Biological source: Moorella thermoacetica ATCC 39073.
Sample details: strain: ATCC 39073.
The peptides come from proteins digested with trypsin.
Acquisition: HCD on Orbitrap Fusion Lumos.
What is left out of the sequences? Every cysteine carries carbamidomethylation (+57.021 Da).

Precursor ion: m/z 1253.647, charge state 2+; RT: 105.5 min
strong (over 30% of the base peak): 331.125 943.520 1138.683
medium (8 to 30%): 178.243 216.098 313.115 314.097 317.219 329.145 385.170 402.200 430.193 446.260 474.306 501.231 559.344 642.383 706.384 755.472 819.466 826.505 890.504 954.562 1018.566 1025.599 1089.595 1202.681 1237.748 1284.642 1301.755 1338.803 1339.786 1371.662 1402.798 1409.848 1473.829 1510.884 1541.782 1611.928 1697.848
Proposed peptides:
1. TNDVAGDGTTTATVLAQAIM[Oxidation]LEGLK - probable
Modified residues: oxidation on M20 | Theoretical neutral mass: 2505.2632 Da | Share of listed intensity explained: 76% | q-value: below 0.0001 | Observed mass: 2505.279 Da | Order taken from the database: T1-N2, G6-T11, G23-K25
Assigned peaks: 317.219: y3 | 446.260: y4 | 559.344: y5 | 706.384: y6 | 819.466: y7 | 890.504: y8 | 1018.566: y9 | 1089.595: y10 | 1202.681: y11 | 1301.755: y12 | 1402.798: y13 | 1473.829: y14 | 216.098: b2 | 331.125: b3 | 430.193: b4 | 501.231: b5 | 642.383: y6-CH4SO | 826.505: y8-CH4SO | 954.562: y9-CH4SO | 1025.599: y10-CH4SO | 1138.683: y11-CH4SO | 1237.748: y12-CH4SO | 1338.803: y13-CH4SO | 1510.884: y15-CH4SO | 1611.928: y16-CH4SO | 313.115: b3-H2O | 314.097: b3-NH3 | 402.200: a4 | 329.145: int. NDV